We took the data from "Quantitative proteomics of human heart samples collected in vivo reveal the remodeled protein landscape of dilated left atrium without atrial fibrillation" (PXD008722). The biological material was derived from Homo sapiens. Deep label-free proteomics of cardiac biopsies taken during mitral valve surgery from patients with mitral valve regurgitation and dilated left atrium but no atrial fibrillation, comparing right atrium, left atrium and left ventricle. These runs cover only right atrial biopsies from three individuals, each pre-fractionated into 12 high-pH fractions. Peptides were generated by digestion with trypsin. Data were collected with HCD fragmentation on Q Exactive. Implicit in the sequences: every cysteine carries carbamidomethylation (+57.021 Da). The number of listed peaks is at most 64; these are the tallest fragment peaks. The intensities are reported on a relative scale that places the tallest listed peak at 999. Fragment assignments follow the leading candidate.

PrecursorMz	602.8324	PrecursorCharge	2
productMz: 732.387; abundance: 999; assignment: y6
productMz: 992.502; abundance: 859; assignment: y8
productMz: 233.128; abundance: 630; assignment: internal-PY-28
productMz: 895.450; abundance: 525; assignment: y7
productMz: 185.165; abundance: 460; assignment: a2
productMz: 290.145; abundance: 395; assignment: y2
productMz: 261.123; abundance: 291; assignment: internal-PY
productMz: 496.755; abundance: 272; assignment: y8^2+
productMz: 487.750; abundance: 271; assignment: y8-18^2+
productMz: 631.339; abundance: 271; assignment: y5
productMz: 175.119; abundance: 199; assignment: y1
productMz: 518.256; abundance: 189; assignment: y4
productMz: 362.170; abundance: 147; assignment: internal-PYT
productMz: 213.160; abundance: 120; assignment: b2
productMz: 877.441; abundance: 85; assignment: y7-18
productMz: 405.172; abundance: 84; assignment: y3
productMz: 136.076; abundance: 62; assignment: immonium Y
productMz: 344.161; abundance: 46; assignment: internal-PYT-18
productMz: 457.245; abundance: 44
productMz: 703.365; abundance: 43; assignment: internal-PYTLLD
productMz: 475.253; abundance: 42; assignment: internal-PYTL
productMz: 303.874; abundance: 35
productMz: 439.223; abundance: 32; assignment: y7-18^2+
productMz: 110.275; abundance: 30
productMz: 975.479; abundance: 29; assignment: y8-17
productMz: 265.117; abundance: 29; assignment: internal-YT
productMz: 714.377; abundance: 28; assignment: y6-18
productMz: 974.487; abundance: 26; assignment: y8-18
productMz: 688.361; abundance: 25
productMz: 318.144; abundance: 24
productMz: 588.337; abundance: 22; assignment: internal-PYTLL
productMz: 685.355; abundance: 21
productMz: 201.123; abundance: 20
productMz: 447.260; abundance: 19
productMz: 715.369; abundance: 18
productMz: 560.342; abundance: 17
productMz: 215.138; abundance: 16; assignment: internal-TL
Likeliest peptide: LVPYTLLDDR (almost certain)
Modified residues: none; Chemical formula: C55H89N13O17; Explained intensity: 96%; Bonds covered: 8 of 9; Order not shown by the fragments: L1-V2